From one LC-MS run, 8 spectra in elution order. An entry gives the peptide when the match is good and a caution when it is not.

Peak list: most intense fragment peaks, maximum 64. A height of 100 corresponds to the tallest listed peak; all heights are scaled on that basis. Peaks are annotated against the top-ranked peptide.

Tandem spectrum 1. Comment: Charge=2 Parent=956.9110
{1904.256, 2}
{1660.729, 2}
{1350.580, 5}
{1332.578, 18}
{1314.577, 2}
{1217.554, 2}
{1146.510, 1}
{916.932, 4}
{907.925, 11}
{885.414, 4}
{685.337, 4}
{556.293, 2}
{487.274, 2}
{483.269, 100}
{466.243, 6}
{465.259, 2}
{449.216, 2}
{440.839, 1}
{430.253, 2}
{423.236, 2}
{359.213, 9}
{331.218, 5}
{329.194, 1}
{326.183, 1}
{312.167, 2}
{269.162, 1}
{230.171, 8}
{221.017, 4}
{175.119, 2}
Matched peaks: 175.119 (y1 +R); 329.194 (y3 +PG); 483.269 (y5 +PG); 359.213 (b1 +(tmt)-E); 430.253 (b2 +A); 487.274 (b3 +G); 312.167 (y3-NH3); 466.243 (y5-NH3); 556.293 (b4-H3PO4); 685.337 (b5-H3PO4); 885.414 (b7-H3PO4); 1146.510 (b10-H3PO4); 1217.554 (b11-H3PO4); 1332.578 (b12-H3PO4); 331.218 (a1); 907.925 (precursor-H3PO4^2); 230.171 (cleaved tag)
Call: (tmt)-EAGS(ph)EAESSSADPGPGR
Confidence in the match: 0.85
Could also be: (tmt)-EAGSEAESS(ph)SADPGPGR - 0.05
These differ only in where the modification sits.

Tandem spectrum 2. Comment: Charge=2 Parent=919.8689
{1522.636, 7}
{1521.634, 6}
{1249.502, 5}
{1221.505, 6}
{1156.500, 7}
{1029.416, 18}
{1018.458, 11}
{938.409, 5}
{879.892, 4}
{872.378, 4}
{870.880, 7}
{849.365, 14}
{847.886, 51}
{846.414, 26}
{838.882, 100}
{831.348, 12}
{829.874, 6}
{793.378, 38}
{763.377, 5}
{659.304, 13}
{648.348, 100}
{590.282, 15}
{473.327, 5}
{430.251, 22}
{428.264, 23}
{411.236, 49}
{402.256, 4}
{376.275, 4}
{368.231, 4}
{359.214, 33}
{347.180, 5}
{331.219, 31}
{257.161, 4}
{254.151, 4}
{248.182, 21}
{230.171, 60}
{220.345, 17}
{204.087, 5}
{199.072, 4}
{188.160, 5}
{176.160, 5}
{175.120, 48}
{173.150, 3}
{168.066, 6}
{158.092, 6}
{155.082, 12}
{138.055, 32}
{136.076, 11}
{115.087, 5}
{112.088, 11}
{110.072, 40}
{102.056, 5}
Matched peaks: 175.120 (y1 +R); 428.264 (y4 +PGV); 648.348 (y6 +GY); 763.377 (y7 +D); 359.214 (b1 +(tmt)-E); 430.251 (b2 +A); 590.282 (b3 +C(cam)); 158.092 (y1-NH3); 257.161 (y2-NH3); 411.236 (y4-NH3); 846.414 (y8-CH4SO); 1018.458 (y10-CH4SO); 659.304 (b4-H3PO4); 831.348 (b6-H3PO4); 331.219 (a1); 402.256 (a2); 870.880 (precursor-H3PO4^2); 155.082 (internal PG); 254.151 (internal PGV); 102.056 (immonium E); 112.088 (immonium R-NH3); 136.076 (immonium Y); 230.171 (cleaved tag)
Call: (tmt)-EAC(cam)S(ph)GDM(ox)DGYPGVR
Confidence in the match: 0.99

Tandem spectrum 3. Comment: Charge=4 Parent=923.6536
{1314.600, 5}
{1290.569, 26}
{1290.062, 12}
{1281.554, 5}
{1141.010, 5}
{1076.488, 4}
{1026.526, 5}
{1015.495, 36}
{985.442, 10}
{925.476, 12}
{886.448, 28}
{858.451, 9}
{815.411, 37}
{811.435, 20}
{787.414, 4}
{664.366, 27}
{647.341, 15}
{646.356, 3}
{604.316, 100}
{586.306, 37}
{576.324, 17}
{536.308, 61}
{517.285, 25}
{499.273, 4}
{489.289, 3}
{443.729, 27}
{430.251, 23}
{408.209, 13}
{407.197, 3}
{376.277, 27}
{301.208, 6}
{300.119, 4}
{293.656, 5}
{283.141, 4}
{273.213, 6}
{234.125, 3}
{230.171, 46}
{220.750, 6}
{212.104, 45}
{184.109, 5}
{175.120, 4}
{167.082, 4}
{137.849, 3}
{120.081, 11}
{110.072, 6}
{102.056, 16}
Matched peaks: 376.277 (y1 +K(tmt)); 536.308 (y2 +C(cam)); 664.366 (y3 +Q); 811.435 (y4 +F); 925.476 (y5 +N); 1026.526 (y6 +T); 301.208 (b1 +(tmt)-A); 430.251 (b2 +E); 517.285 (b3 +S); 604.316 (b4 +S); 815.411 (b6 +PN); 886.448 (b7 +A); 1015.495 (b8 +E); 1314.600 (b11 +PSD); 646.356 (y3-H2O); 647.341 (y3-NH3); 1290.062 (y21-H3PO4^2); 499.273 (b3-H2O); 586.306 (b4-H2O); 985.442 (b17-NH3^2); 273.213 (a1); 489.289 (a3); 576.324 (a4); 787.414 (a6); 858.451 (a7); 184.109 (internal PN-CO); 212.104 (internal PN); 283.141 (internal PNA); 300.119 (internal PSD); 102.056 (immonium E); 110.072 (immonium H); 120.081 (immonium F); 230.171 (cleaved tag); 1290.569 (y21-H3PO4^2 M+1)
Call: (tmt)-AESSPNAEPSDEGNSREHS(ph)AGSC(cam)TNFQC(cam)K(tmt)
Confidence in the match: 0.40
Could also be: (tmt)-AESSPNAEPSDEGNS(ph)REHSAGSC(cam)TNFQC(cam)K(tmt) - 0.30; (tmt)-AESSPNAEPSDEGNSREHSAGS(ph)C(cam)TNFQC(cam)K(tmt) - 0.25
These differ only in where the modification sits.

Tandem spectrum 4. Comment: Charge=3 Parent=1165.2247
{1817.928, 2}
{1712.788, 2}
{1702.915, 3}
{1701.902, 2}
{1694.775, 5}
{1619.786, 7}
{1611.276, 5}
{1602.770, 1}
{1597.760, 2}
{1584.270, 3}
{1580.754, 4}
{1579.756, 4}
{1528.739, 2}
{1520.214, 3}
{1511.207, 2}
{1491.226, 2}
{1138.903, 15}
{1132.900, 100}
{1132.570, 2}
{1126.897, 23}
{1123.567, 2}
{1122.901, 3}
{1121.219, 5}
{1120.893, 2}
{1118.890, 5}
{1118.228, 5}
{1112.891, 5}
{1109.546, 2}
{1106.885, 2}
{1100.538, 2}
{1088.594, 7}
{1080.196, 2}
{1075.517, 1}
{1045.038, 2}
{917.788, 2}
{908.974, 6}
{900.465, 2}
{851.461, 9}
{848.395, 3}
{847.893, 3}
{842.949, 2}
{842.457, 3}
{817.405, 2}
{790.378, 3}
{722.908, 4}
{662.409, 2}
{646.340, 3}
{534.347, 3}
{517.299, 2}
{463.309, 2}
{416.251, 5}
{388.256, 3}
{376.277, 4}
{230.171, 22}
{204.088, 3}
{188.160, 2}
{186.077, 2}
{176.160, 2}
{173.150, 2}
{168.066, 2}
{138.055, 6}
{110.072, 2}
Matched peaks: 376.277 (y1 +K(tmt)); 463.309 (y2 +S); 534.347 (y3 +A); 662.409 (y4 +Q); 1088.594 (y8); 722.908 (y11^2 +SLR); 1701.902 (y13 +QE); 851.461 (y13^2); 908.974 (y14^2 +D); 416.251 (b1 +(tmt)-W); 517.299 (b2 +T); 646.340 (b3 +E); 817.405 (b6 +GGG); 842.457 (y13-H2O^2); 842.949 (y13-NH3^2); 900.465 (y14-NH3^2); 1100.538 (y18-NH3^2); 1579.756 (b13-H3PO4); 790.378 (b13-H3PO4^2); 1694.775 (b14-H3PO4); 847.893 (b14-H3PO4^2); 388.256 (a1); 1132.570 (precursor-H3PO4^3); 110.072 (immonium H); 230.171 (cleaved tag); 848.395 (b14-H3PO4^2 M+1); 1580.754 (b13-H3PO4 M+1); 1702.915 (y13 M+1)
Call: (tmt)-WTEGGGHS(ph)REGVDDQESLRPSNQQASK(tmt)
Confidence in the match: 0.90

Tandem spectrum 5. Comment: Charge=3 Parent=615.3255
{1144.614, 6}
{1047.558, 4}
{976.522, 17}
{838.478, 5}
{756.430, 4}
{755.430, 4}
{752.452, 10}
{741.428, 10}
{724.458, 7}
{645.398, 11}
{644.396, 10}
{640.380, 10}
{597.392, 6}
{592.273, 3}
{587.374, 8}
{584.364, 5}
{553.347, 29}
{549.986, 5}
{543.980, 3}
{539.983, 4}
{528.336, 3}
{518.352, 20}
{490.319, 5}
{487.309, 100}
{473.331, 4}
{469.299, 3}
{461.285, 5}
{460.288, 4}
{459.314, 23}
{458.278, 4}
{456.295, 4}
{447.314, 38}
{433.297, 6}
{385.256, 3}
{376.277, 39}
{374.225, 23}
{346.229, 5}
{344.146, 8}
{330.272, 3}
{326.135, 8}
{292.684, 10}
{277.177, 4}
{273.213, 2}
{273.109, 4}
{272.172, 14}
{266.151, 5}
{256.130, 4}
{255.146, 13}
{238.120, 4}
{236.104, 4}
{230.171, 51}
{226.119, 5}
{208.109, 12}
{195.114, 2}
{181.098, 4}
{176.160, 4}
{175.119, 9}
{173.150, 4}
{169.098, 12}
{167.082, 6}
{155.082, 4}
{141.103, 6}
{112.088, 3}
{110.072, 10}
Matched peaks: 175.119 (y1 +R); 272.172 (y2 +P); 385.256 (y3 +L); 456.295 (y4 +A); 553.347 (y5 +P); 277.177 (y5^2); 640.380 (y6 +S); 741.428 (y7 +T); 838.478 (y8 +P); 374.225 (b2 +(tmt)-GS); 487.309 (b3 +L); 584.364 (b4 +P); 752.452 (b6 +PA); 255.146 (y2-NH3); 469.299 (b3-H2O); 346.229 (a2); 459.314 (a3); 724.458 (a6); 141.103 (internal PA-CO); 169.098 (internal PA); 195.114 (internal PP); 238.120 (internal PAS-H2O); 256.130 (internal PAS); 266.151 (internal PPA); 112.088 (immonium R-NH3); 230.171 (cleaved tag)
Call: (tmt)-GSLPPASS(ph)PTSPALPR
Confidence in the match: 0.80
Could also be: (tmt)-GSLPPAS(ph)SPTSPALPR - 0.20
These differ only in where the modification sits.

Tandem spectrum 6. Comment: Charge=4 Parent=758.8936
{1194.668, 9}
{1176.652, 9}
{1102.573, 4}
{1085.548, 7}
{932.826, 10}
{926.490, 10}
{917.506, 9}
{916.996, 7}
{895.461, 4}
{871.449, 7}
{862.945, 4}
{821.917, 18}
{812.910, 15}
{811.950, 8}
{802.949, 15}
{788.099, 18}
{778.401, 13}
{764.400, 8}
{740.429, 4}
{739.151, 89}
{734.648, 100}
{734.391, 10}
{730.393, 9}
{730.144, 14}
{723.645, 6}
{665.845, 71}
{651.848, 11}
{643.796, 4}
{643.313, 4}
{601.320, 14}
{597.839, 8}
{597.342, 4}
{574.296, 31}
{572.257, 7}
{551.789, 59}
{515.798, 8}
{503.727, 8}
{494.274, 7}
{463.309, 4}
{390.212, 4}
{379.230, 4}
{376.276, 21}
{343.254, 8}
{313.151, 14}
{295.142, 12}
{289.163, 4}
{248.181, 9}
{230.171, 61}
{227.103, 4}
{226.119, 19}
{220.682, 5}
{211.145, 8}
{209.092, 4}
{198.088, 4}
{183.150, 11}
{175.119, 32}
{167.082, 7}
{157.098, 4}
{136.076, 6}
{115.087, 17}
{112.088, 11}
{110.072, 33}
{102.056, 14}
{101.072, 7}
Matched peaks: 175.119 (y1 +R); 289.163 (y2 +N); 390.212 (y3 +T); 574.296 (y5 +PS); 343.254 (b1 +(tmt)-L); 379.230 (b5^2); 494.274 (b7^2 +TE); 1102.573 (b8 +D); 551.789 (b8^2); 601.320 (b9^2 +V); 665.845 (b10^2 +E); 778.401 (b12^2 +PQ); 821.917 (b13^2 +S); 871.449 (b14^2 +V); 643.313 (y6-H3PO4); 597.342 (y11-H3PO4^2); 802.949 (y15-H3PO4^2); 916.996 (y17-H3PO4^2); 740.429 (b5-NH3); 1085.548 (b8-NH3); 812.910 (b13-H2O^2); 862.945 (b14-NH3^2); 734.391 (precursor-H3PO4^4); 295.142 (internal PQS-H2O); 313.151 (internal PQS); 101.072 (immonium Q); 102.056 (immonium E); 112.088 (immonium R-NH3); 230.171 (cleaved tag); 917.506 (y17-H3PO4^2 M+1)
Call: (tmt)-LSNGRTEDVEPQSVPLLARS(ph)PSTNR
Confidence in the match: 0.90
Could also be: (tmt)-LSNGRTEDVEPQS(ph)VPLLARSPSTNR - 0.05
These differ only in where the modification sits.

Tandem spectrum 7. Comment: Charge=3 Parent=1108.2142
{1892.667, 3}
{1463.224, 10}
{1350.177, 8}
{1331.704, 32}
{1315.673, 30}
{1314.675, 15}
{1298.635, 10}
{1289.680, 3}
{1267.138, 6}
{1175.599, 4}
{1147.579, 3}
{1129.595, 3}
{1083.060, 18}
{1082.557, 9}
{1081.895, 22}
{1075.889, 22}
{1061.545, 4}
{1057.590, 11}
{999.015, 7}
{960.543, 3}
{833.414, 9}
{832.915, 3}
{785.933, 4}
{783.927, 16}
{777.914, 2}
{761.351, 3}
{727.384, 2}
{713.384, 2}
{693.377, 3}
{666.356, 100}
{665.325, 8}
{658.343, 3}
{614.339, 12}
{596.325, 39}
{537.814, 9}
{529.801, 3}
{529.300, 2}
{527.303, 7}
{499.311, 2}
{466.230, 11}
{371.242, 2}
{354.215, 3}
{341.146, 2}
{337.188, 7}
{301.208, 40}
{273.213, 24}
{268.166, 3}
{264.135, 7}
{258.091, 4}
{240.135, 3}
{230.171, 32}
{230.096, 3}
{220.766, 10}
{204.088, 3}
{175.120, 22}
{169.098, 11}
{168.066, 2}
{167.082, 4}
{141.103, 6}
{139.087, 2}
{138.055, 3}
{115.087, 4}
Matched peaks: 175.120 (y1 +R); 371.242 (y3 +PV); 537.814 (y9^2); 1331.704 (y11 +PC(cam)); 666.356 (y11^2); 1082.557 (y21^2); 301.208 (b1 +(tmt)-A); 527.303 (b3 +PE); 354.215 (y3-NH3); 960.543 (y8-NH3); 1057.590 (y9-NH3); 529.300 (y9-NH3^2); 1314.675 (y11-NH3); 596.325 (b4-H3PO4); 693.377 (b5-H3PO4); 1061.545 (b9-H3PO4); 273.213 (a1); 499.311 (a3); 141.103 (internal PA-CO); 169.098 (internal PA); 230.096 (internal PC(cam)-CO); 240.135 (internal PAA); 258.091 (internal PC(cam)); 268.166 (internal PAV); 337.188 (internal PPAA); 341.146 (internal PAGD); 466.230 (internal PPAAE); 230.171 (cleaved tag); 529.801 (y9-NH3^2 M+1); 1083.060 (y21^2 M+1)
Call: (tmt)-APES(ph)PPAAEPAPAVGPAGDPC(cam)PPRQPQPVR
Confidence in the match: 0.90

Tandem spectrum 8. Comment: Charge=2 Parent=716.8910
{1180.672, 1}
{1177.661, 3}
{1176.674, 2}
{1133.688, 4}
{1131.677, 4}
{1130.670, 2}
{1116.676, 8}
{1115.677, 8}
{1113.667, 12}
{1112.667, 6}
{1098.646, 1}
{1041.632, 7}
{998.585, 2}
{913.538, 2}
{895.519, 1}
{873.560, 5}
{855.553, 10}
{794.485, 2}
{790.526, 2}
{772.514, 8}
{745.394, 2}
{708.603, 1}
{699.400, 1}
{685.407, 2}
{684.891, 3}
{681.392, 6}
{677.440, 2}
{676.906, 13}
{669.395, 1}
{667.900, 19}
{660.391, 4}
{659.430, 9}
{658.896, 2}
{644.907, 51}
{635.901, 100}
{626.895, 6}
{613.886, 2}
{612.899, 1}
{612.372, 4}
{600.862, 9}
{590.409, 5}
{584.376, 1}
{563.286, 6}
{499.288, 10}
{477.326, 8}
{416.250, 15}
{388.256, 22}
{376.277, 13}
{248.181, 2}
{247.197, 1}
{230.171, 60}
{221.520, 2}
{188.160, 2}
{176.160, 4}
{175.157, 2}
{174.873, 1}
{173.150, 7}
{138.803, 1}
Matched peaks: 376.277 (y1 +K(tmt)); 477.326 (y2 +T); 590.409 (y3 +L); 416.250 (b1 +(tmt)-W); 563.286 (b2 +M(ox)); 659.430 (y4-H3PO4); 772.514 (y5-H3PO4); 499.288 (b2-CH4SO); 612.372 (b3-CH4SO); 745.394 (b4-H3PO4); 388.256 (a1); 667.900 (precursor-H3PO4^2); 684.891 (precursor-CH4SO^2); 230.171 (cleaved tag)
Call: (tmt)-WM(ox)LS(ph)LTK(tmt)
Confidence in the match: 0.99

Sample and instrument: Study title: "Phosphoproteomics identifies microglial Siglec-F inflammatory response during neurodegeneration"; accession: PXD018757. organism=Mus musculus. Sample conditions: method: TMT labelled, phosphopeptide enrichment, LC-MS/MS. The enzyme used for digestion was trypsin. Fragmentation mode: HCD.